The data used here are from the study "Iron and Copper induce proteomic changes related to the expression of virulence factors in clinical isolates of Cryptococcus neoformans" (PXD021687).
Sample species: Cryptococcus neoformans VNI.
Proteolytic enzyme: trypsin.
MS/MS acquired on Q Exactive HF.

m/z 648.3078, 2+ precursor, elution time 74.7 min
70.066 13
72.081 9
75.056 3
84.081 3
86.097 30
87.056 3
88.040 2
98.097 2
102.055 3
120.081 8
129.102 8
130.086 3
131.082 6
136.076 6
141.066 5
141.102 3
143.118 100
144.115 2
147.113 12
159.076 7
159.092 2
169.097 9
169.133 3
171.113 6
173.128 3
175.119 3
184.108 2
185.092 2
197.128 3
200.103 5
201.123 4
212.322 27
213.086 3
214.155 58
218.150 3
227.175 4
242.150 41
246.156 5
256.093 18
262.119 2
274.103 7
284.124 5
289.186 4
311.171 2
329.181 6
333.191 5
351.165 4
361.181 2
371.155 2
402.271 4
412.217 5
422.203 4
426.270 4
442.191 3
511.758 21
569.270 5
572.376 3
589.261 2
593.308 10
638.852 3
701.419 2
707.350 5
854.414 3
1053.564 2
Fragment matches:
147.113  y1
333.191  y2
593.308  y4
707.350  y5
854.414  y6
511.758  y8²⁺
569.270  y9²⁺
159.076  b2
274.103  b3
371.155  b4
442.191  b5
589.261  b6
129.102  y1-H2O
130.086  y1-NH3
141.066  b2-H2O
256.093  b3-H2O
131.082  a2
284.124  internal-DPA
70.066  imm. P
84.081  imm. K-NH3
87.056  imm. N
88.040  imm. D
120.081  imm. F
136.076  imm. Y
159.092  imm. W
Top candidate: ASDPAFNPYWK
Match confidence: 0.99
Molecular formula: C62H82N14O17; Calculated monoisotopic mass: 1294.5982 Da; Bonds covered: 8 of 10; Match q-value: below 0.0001; Protein: Uncharacterized protein (CNAG_06147, J9W086); Taxon: Cryptococcus neoformans; Measured neutral mass: 1294.601 Da; Order taken from the database: A1-S2, P8-Y9